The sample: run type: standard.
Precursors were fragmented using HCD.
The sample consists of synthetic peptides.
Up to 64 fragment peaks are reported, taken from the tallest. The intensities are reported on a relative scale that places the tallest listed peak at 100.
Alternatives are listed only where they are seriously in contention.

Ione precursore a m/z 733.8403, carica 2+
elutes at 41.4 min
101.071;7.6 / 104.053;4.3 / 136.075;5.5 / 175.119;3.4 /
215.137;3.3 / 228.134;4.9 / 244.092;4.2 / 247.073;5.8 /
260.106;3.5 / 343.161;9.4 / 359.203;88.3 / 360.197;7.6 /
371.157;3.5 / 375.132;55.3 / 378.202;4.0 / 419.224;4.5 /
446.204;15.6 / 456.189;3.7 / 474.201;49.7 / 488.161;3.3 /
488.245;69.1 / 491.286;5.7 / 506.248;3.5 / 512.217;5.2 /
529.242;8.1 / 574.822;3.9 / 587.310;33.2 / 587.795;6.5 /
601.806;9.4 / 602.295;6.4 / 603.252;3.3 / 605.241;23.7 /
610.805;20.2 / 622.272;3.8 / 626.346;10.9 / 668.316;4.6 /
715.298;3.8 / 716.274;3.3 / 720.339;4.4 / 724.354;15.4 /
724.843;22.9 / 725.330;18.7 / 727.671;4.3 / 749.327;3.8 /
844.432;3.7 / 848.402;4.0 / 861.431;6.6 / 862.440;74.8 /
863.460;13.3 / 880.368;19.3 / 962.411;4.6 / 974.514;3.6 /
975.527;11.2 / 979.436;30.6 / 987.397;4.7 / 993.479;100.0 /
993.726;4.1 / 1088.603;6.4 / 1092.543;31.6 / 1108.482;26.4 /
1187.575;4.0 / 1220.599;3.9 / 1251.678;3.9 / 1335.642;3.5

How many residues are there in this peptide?
12 residues long.

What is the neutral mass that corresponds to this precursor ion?
1465.666 Da = 2 × (m/z − 1.00728).

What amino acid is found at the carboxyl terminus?
Residue: arginine (R).

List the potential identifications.
MDQVMQFVEPSR 99%

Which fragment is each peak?
175.119 is y1+ | 359.203 is y3+ | 488.245 is y4+ | 587.310 is y5+ | 862.440 is y7+ | 993.479 is y8+ | 1092.543 is y9+ | 1220.599 is y10+ | 610.805 is y10++ | 1335.642 is y11+ | 668.316 is y11++ | 247.073 is b2+ | 375.132 is b3+ | 474.201 is b4+ | 605.241 is b5+ | 880.368 is b7+ | 979.436 is b8+ | 1108.482 is b9+ | 844.432 is y7-H2O+ | 601.806 is y10-H2O++ | 602.295 is y10-NH3++ | 456.189 is b4-H2O+ | 716.274 is b6-NH3+ | 962.411 is b8-NH3+ | 446.204 is a4+ | 725.330 is precursor-NH3++ | 228.134 is int(QV) | 244.092 is int(DQ) | 260.106 is int(MQ) | 343.161 is int(DQV) | 101.071 is Imm-Q | 104.053 is Imm-M

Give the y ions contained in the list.
y1, y3, y4, y5, y7, y8, y9, y10 and y11.

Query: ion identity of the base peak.
For m/z 993.479, the assignment is y8+: the last 8 residues (MQFVEPSR), charge 1+.